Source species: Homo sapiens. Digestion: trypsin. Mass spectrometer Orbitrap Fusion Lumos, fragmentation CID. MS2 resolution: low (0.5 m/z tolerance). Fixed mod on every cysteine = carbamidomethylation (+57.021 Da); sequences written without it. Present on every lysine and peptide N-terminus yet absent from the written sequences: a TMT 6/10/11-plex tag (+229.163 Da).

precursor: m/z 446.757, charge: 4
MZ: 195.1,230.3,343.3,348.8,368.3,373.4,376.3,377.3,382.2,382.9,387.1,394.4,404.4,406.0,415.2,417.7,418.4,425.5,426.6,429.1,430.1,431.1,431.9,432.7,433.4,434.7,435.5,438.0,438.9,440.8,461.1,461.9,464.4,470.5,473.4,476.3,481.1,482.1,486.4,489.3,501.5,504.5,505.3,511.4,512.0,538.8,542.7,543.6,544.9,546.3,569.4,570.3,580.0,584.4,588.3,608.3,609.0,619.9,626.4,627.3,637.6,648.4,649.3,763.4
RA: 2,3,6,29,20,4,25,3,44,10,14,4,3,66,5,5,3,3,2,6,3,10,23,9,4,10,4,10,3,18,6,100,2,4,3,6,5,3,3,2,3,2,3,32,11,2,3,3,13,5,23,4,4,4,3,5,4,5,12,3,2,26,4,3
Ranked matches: no reliable match